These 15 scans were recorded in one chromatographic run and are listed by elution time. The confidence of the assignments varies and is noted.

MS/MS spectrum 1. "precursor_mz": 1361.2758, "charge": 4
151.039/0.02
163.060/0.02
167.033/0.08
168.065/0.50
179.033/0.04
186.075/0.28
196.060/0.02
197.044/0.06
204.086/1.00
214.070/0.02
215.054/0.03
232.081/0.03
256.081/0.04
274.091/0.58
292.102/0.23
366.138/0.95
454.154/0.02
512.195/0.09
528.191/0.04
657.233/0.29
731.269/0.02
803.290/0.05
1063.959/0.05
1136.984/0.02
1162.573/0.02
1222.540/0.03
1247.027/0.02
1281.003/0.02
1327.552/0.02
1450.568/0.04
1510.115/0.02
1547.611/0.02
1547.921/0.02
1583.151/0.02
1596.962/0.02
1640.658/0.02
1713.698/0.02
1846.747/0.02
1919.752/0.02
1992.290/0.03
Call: unidentified
Precursor neutral mass: 5441.074 Da

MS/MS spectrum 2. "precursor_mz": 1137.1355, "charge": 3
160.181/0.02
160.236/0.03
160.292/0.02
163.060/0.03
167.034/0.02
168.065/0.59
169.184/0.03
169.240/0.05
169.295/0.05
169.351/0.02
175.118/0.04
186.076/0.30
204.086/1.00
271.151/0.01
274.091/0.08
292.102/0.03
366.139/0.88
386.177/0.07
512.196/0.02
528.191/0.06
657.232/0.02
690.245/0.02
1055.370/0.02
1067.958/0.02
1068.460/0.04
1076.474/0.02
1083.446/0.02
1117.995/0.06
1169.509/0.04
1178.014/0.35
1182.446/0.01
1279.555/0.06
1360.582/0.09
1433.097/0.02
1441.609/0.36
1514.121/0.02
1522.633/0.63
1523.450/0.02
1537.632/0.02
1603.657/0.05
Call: RNDAGSYEC[+57.0215]EIQNPASANR with an N-glycan of about 1257 Da, composition not settled
Est. probability: 90%
Competing matches: none
Precursor neutral mass: 3408.385 Da
Peak identities:
160.181/0.02 [none]
160.236/0.03 [none]
160.292/0.02 [none]
163.060/0.03 [none]
167.034/0.02 [none]
168.065/0.59 [HexNAc-2H2O]
169.184/0.03 [none]
169.240/0.05 [none]
169.295/0.05 [none]
169.351/0.02 [none]
175.118/0.04 [y1]
186.076/0.30 [HexNAc-H2O]
204.086/1.00 [HexNAc]
271.151/0.01 [b2]
274.091/0.08 [none]
292.102/0.03 [none]
366.139/0.88 [HexHexNAc]
386.177/0.07 [b3]
512.196/0.02 [none]
528.191/0.06 [Hex2HexNAc]
657.232/0.02 [none]
690.245/0.02 [none]
1055.370/0.02 [none]
1067.958/0.02 [none]
1068.460/0.04 [none]
1076.474/0.02 [Y0(2+)]
1083.446/0.02 [none]
1117.995/0.06 [none]
1169.509/0.04 [none]
1178.014/0.35 [Y1(2+)]
1182.446/0.01 [b10]
1279.555/0.06 [Y2(2+)]
1360.582/0.09 [Y3(2+)]
1433.097/0.02 [none]
1441.609/0.36 [Y4(2+)]
1514.121/0.02 [none]
1522.633/0.63 [Y5(2+)]
1523.450/0.02 [none]
1537.632/0.02 [b13]
1603.657/0.05 [none]

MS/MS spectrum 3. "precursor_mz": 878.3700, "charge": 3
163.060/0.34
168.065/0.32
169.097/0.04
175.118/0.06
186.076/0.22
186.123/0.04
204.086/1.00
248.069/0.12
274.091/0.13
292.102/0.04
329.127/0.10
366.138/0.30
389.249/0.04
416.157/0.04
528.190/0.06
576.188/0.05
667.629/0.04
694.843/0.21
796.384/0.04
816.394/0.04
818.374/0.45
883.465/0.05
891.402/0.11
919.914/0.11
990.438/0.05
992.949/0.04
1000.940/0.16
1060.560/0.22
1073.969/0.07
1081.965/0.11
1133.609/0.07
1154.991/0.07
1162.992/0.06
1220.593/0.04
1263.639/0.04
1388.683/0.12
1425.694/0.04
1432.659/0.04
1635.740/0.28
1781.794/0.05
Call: SC[+57.0215]PAC[+57.0215]PGSNITIR, glycosylated (about 1200 Da of glycan, composition uncertain)
Est. probability: 90%
Competing matches: none
Precursor neutral mass: 2632.088 Da
Peak identities:
163.060/0.34 [none]
168.065/0.32 [HexNAc-2H2O]
169.097/0.04 [internal PA]
175.118/0.06 [y1]
186.076/0.22 [HexNAc-H2O]
186.123/0.04 [y3-H2O(2+)]
204.086/1.00 [HexNAc]
248.069/0.12 [b2]
274.091/0.13 [none]
292.102/0.04 [none]
329.127/0.10 [internal C[+57.0215]PA]
366.138/0.30 [HexHexNAc]
389.249/0.04 [y3]
416.157/0.04 [b4]
528.190/0.06 [Hex2HexNAc]
576.188/0.05 [b5]
667.629/0.04 [Y3(3+)]
694.843/0.21 [none]
796.384/0.04 [none]
816.394/0.04 [none]
818.374/0.45 [Y1(2+)]
883.465/0.05 [none]
891.402/0.11 [Y1+Fuc(2+)]
919.914/0.11 [Y2(2+)]
990.438/0.05 [none]
992.949/0.04 [Y2+Fuc(2+)]
1000.940/0.16 [Y3(2+)]
1060.560/0.22 [none]
1073.969/0.07 [none]
1081.965/0.11 [Y4(2+)]
1133.609/0.07 [none]
1154.991/0.07 [none]
1162.992/0.06 [Y5(2+)]
1220.593/0.04 [none]
1263.639/0.04 [none]
1388.683/0.12 [none]
1425.694/0.04 [none]
1432.659/0.04 [Y0]
1635.740/0.28 [Y1]
1781.794/0.05 [Y1+Fuc]

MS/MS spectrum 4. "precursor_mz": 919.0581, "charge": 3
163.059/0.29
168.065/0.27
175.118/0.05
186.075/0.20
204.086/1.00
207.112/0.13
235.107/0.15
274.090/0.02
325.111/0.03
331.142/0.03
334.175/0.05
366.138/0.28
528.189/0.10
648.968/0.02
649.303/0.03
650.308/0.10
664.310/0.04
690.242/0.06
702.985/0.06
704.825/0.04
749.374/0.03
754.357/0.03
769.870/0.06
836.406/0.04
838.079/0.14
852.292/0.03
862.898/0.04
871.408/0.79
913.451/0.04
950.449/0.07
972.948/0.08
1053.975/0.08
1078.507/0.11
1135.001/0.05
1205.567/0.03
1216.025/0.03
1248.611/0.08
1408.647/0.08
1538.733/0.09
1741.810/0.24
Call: AYVC[+57.0215]GIQNSVSAN[+1216.4229]R
Est. probability: 90%
Competing matches: none
Theoretical neutral mass: 2754.1536 Da; Matched intensity: 76%; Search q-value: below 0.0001; Precursor neutral mass: 2754.152 Da
Peak identities:
163.059/0.29 [none]
168.065/0.27 [HexNAc-2H2O]
175.118/0.05 [y1]
186.075/0.20 [HexNAc-H2O]
204.086/1.00 [HexNAc]
207.112/0.13 [a2]
235.107/0.15 [b2]
274.090/0.02 [none]
325.111/0.03 [none]
331.142/0.03 [internal C[+57.0215]GI]
334.175/0.05 [b3]
366.138/0.28 [HexHexNAc]
528.189/0.10 [Hex2HexNAc]
648.968/0.02 [Y2(3+)]
649.303/0.03 [Y2(3+) iso1]
650.308/0.10 [none]
664.310/0.04 [b6]
690.242/0.06 [none]
702.985/0.06 [Y3(3+)]
704.825/0.04 [none]
749.374/0.03 [none]
754.357/0.03 [none]
769.870/0.06 [Y0(2+)]
836.406/0.04 [none]
838.079/0.14 [none]
852.292/0.03 [none]
862.898/0.04 [none]
871.408/0.79 [Y1(2+)]
913.451/0.04 [none]
950.449/0.07 [none]
972.948/0.08 [Y2(2+)]
1053.975/0.08 [Y3(2+)]
1078.507/0.11 [none]
1135.001/0.05 [Y4(2+)]
1205.567/0.03 [y11]
1216.025/0.03 [Y5(2+)]
1248.611/0.08 [none]
1408.647/0.08 [none]
1538.733/0.09 [Y0]
1741.810/0.24 [Y1]

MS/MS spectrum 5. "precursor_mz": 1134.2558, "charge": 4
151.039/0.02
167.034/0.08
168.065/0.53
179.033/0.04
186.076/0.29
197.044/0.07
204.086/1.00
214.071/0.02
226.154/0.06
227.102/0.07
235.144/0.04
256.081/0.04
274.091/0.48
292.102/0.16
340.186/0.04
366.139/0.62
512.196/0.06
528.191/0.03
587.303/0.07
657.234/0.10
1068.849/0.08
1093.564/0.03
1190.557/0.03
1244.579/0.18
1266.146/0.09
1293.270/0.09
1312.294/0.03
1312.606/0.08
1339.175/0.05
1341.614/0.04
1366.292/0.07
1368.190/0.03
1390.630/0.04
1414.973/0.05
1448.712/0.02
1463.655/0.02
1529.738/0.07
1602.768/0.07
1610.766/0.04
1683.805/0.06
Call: not identified
Precursor neutral mass: 4532.994 Da

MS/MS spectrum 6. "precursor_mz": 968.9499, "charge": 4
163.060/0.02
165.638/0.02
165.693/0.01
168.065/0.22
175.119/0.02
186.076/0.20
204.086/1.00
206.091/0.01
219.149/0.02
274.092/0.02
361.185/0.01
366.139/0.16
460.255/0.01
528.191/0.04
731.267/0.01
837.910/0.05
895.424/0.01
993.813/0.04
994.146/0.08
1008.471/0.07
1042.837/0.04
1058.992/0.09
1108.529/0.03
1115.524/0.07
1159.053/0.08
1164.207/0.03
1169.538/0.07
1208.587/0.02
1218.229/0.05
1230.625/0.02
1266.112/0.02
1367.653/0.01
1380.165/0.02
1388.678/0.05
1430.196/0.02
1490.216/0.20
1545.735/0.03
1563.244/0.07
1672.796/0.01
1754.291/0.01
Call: FVNVTVTPEDQC[+57.0215]RPNNVC[+57.0215]TGVLTR carrying about 1095 Da of N-glycan of unsettled composition, taking the precursor as the M+1 isotope peak
Est. probability: 90%
Competing matches: none
Precursor neutral mass: 3871.770 Da
Peak identities:
163.060/0.02 [none]
165.638/0.02 [none]
165.693/0.01 [none]
168.065/0.22 [HexNAc-2H2O]
175.119/0.02 [y1]
186.076/0.20 [HexNAc-H2O]
204.086/1.00 [HexNAc]
206.091/0.01 [none]
219.149/0.02 [a2]
274.092/0.02 [none]
361.185/0.01 [b3]
366.139/0.16 [HexHexNAc]
460.255/0.01 [b4]
528.191/0.04 [Hex2HexNAc]
731.267/0.01 [none]
837.910/0.05 [y14(2+)]
895.424/0.01 [y15(2+)]
993.813/0.04 [Y1(3+)]
994.146/0.08 [Y1(3+) iso1]
1008.471/0.07 [y17(2+)]
1042.837/0.04 [none]
1058.992/0.09 [y18(2+)]
1108.529/0.03 [y19(2+)]
1115.524/0.07 [Y3(3+)]
1159.053/0.08 [y20(2+)]
1164.207/0.03 [none]
1169.538/0.07 [Y4(3+)]
1208.587/0.02 [y21(2+)]
1218.229/0.05 [none]
1230.625/0.02 [none]
1266.112/0.02 [none]
1367.653/0.01 [none]
1380.165/0.02 [none]
1388.678/0.05 [Y0(2+)]
1430.196/0.02 [none]
1490.216/0.20 [Y1(2+)]
1545.735/0.03 [none]
1563.244/0.07 [none]
1672.796/0.01 [Y3(2+)]
1754.291/0.01 [none]

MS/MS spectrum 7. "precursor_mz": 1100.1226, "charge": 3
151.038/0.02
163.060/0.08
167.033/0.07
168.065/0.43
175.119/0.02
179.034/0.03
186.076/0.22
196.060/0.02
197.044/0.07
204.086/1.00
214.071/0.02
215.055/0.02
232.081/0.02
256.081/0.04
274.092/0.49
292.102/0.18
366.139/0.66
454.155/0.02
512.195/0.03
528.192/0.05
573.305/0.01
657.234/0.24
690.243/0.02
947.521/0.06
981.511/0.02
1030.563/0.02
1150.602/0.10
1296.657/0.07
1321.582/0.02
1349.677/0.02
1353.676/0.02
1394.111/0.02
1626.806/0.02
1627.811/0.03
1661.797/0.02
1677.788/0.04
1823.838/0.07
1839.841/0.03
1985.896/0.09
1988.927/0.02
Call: no reliable match
Precursor neutral mass: 3297.346 Da

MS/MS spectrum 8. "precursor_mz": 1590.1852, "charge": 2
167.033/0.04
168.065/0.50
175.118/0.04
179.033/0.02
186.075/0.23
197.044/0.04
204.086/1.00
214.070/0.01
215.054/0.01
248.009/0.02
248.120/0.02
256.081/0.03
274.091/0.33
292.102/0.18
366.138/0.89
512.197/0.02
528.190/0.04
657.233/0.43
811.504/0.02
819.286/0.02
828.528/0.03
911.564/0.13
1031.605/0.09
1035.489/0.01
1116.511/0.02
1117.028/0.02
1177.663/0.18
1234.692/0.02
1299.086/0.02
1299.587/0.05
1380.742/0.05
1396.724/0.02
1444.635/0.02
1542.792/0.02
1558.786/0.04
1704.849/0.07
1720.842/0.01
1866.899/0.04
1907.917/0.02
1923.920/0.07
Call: no peptide assigned
Precursor neutral mass: 3178.356 Da

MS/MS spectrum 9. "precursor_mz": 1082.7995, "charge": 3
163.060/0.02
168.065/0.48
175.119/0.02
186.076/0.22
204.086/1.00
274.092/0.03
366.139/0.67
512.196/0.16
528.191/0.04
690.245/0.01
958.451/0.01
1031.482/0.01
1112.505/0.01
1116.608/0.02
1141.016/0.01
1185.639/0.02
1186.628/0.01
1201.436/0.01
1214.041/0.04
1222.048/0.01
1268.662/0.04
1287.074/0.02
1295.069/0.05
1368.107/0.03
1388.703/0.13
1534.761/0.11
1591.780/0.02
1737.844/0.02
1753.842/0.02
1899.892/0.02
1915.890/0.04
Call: none found
Precursor neutral mass: 3245.377 Da

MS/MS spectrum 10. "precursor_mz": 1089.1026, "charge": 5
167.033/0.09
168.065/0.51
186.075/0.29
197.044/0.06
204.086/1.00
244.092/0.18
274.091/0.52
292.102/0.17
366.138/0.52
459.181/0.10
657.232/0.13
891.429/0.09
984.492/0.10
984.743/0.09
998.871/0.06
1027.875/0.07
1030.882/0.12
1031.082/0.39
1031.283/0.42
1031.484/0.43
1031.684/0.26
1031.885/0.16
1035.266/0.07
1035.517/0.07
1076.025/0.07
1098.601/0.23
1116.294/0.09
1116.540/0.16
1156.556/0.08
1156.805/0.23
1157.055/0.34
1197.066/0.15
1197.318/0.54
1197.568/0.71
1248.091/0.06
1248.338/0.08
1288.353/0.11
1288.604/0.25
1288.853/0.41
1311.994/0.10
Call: unknown
Precursor neutral mass: 5440.477 Da

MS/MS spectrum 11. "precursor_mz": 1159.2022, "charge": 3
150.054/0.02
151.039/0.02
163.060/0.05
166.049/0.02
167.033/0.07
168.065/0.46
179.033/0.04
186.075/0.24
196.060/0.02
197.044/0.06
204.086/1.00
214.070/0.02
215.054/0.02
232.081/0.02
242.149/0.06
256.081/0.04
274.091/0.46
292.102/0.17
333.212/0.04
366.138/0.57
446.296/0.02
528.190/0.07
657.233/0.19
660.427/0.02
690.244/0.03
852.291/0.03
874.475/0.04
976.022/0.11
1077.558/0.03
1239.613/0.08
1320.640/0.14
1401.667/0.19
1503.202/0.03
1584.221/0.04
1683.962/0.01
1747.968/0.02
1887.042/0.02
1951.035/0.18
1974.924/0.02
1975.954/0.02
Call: LQLSNGNM[+15.9949]TLTLLSVK, glycosylated (about 1728 Da of glycan, composition uncertain)
Est. probability: 90%
Competing matches: none
Precursor neutral mass: 3474.585 Da
Peak identities:
150.054/0.02 [none]
151.039/0.02 [none]
163.060/0.05 [none]
166.049/0.02 [none]
167.033/0.07 [none]
168.065/0.46 [HexNAc-2H2O]
179.033/0.04 [none]
186.075/0.24 [HexNAc-H2O]
196.060/0.02 [none]
197.044/0.06 [none]
204.086/1.00 [HexNAc]
214.070/0.02 [none]
215.054/0.02 [none]
232.081/0.02 [none]
242.149/0.06 [b2]
256.081/0.04 [none]
274.091/0.46 [none]
292.102/0.17 [none]
333.212/0.04 [y3]
366.138/0.57 [HexHexNAc]
446.296/0.02 [y4]
528.190/0.07 [Hex2HexNAc]
657.233/0.19 [none]
660.427/0.02 [y6]
690.244/0.03 [none]
852.291/0.03 [none]
874.475/0.04 [Y0(2+)]
976.022/0.11 [Y1(2+)]
1077.558/0.03 [Y2(2+)]
1239.613/0.08 [Y4(2+)]
1320.640/0.14 [Y5(2+)]
1401.667/0.19 [none]
1503.202/0.03 [none]
1584.221/0.04 [none]
1683.962/0.01 [none]
1747.968/0.02 [Y0]
1887.042/0.02 [none]
1951.035/0.18 [Y1]
1974.924/0.02 [none]
1975.954/0.02 [none]

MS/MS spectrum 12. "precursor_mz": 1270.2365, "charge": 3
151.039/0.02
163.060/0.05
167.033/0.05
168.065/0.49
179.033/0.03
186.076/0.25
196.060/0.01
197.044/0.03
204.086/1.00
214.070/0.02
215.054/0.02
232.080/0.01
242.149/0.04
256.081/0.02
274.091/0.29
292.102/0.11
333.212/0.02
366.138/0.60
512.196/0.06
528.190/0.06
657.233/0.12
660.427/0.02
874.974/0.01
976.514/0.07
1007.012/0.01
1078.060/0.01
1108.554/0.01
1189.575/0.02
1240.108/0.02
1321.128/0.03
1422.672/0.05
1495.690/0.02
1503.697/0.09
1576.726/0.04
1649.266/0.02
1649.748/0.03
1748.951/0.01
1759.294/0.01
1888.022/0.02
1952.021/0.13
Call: unidentified
Precursor neutral mass: 3807.688 Da

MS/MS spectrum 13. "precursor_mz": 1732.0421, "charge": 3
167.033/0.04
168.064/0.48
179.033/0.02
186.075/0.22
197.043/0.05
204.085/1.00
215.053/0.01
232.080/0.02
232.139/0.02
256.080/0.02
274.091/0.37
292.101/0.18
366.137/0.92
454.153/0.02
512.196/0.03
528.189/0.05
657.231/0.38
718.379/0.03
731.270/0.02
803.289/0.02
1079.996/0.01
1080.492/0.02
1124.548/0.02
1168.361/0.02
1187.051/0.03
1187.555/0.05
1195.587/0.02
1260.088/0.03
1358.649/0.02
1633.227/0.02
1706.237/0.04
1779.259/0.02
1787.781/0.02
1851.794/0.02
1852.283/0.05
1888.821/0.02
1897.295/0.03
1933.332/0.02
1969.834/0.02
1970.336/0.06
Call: ITPNNNGTYAC[+57.0215]FVSNLATGR plus an N-glycan near 3024 Da; its composition is open
Est. probability: 90%
Competing matches: none
Precursor neutral mass: 5193.104 Da
Peak identities:
167.033/0.04 [none]
168.064/0.48 [HexNAc-2H2O]
179.033/0.02 [none]
186.075/0.22 [HexNAc-H2O]
197.043/0.05 [none]
204.085/1.00 [HexNAc]
215.053/0.01 [none]
232.080/0.02 [none]
232.139/0.02 [y2]
256.080/0.02 [none]
274.091/0.37 [NeuAc-H2O]
292.101/0.18 [NeuAc]
366.137/0.92 [HexHexNAc]
454.153/0.02 [none]
512.196/0.03 [HexHexNAcFuc]
528.189/0.05 [Hex2HexNAc]
657.231/0.38 [HexHexNAcNeuAc]
718.379/0.03 [y7]
731.270/0.02 [none]
803.289/0.02 [none]
1079.996/0.01 [none]
1080.492/0.02 [none]
1124.548/0.02 [y10]
1168.361/0.02 [none]
1187.051/0.03 [Y1(2+)]
1187.555/0.05 [Y1(2+) iso1]
1195.587/0.02 [y11]
1260.088/0.03 [Y1+Fuc(2+)]
1358.649/0.02 [y12]
1633.227/0.02 [none]
1706.237/0.04 [none]
1779.259/0.02 [none]
1787.781/0.02 [none]
1851.794/0.02 [none]
1852.283/0.05 [none]
1888.821/0.02 [none]
1897.295/0.03 [none]
1933.332/0.02 [none]
1969.834/0.02 [none]
1970.336/0.06 [none]

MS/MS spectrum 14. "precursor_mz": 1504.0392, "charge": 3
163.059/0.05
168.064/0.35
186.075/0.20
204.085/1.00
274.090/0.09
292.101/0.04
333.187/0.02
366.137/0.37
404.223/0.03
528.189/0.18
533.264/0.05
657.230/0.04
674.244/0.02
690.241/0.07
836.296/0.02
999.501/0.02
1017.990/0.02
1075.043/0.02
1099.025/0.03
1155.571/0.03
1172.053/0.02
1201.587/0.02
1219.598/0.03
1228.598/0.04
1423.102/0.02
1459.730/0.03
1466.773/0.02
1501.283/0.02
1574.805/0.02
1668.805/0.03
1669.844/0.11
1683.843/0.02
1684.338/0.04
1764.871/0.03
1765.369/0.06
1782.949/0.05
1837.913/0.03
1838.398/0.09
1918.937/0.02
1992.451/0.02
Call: no peptide assigned
Precursor neutral mass: 4509.096 Da

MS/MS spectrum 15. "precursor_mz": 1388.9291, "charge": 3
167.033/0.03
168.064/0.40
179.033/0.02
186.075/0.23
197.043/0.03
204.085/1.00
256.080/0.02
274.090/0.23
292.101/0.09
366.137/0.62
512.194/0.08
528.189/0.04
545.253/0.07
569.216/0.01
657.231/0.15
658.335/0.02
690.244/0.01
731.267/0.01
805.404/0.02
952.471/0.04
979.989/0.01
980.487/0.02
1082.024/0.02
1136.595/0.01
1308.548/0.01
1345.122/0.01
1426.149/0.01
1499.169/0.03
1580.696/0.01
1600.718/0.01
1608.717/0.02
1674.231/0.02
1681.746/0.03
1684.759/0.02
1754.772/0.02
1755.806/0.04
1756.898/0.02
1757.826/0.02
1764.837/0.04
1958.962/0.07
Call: no peptide assigned
Precursor neutral mass: 4163.765 Da

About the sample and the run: For digestion, trypsin was used. Acquired with HCD fragmentation.